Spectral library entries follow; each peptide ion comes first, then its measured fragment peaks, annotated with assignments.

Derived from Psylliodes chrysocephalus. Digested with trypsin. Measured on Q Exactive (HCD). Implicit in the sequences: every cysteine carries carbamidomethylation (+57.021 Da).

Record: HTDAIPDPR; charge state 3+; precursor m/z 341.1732
72.082 Th / 460,
83.877 Th / 184,
83.882 Th / 517,
84.081 Th / 923,
86.097 Th / 10000 [imm. L/I],
110.072 Th / 2053 [imm. H],
120.081 Th / 997,
129.102 Th / 1203,
130.086 Th / 239,
133.043 Th / 300,
136.076 Th / 8130,
136.088 Th / 241,
147.113 Th / 795,
175.119 Th / 851 [y1],
178.108 Th / 425,
181.098 Th / 1228,
185.092 Th / 149 [internal PD-CO],
199.180 Th / 148,
200.140 Th / 149,
207.114 Th / 181,
209.103 Th / 790,
213.087 Th / 234 [internal PD],
218.150 Th / 969,
222.183 Th / 290,
230.058 Th / 140,
234.651 Th / 205,
239.114 Th / 249 [b2],
242.629 Th / 1218 [y4 2+],
249.159 Th / 1488,
255.636 Th / 159,
272.138 Th / 180,
272.171 Th / 5806 [y2],
276.064 Th / 537,
292.104 Th / 153,
296.106 Th / 155,
305.121 Th / 223,
324.100 Th / 196,
354.141 Th / 579 [b3],
355.209 Th / 1163,
359.029 Th / 404,
363.667 Th / 562,
366.176 Th / 534,
372.180 Th / 1315,
376.193 Th / 506,
381.150 Th / 288,
387.198 Th / 131 [y3],
389.143 Th / 162,
397.183 Th / 184 [a4],
407.167 Th / 240 [b4-H2O],
425.177 Th / 2993 [b4],
439.124 Th / 212,
453.711 Th / 566,
468.290 Th / 288,
484.250 Th / 707 [y4],
498.206 Th / 140,
526.207 Th / 249,
538.258 Th / 188 [b5],
583.320 Th / 1237,
632.164 Th / 124,
732.640 Th / 128,
743.351 Th / 1249
Confidence: confident, 99%